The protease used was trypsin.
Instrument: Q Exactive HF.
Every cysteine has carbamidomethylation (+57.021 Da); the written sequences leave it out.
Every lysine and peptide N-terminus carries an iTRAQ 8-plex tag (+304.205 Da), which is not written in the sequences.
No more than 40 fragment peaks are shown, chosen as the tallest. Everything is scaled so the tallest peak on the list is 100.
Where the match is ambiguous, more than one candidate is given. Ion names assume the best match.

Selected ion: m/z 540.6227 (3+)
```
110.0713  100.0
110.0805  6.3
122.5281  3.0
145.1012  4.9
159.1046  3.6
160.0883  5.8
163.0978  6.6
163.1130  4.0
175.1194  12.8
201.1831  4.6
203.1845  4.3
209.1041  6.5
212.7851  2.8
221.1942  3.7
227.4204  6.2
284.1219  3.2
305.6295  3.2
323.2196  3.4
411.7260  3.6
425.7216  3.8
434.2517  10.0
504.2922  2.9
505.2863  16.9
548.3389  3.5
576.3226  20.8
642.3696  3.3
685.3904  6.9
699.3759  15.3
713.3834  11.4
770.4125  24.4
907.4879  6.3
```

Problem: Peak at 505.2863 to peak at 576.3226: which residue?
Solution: With a residue mass of 71.0371, alanine (A) matches the gap of 71.0363.

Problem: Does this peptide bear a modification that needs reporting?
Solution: No modification to report.

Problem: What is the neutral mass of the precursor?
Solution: Taking the proton mass 1.00728 off the m/z and then multiplying by 3 gives 1618.846 Da.

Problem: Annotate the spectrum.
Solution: 175.12 = y1 +R | 642.37 = y5 | 699.38 = y6 +G | 770.41 = y7 +A | 907.49 = y8 +H | 434.25 = b1 +E | 505.29 = b2 +A | 576.32 = b3 +A | 713.38 = b4 +H | 425.72 = b5^2 +H | 548.34 = a3 | 685.39 = a4 | 209.10 = AH internal | 284.12 = GPE internal | 110.07 = H immonium

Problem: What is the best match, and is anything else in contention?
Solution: EAAHHAGPELQR, 99%

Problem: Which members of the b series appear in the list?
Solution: b1, b2, b3, b4 and b5.

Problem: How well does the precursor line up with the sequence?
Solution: The m/z calculates to 540.6234, so the error is -1.2 ppm.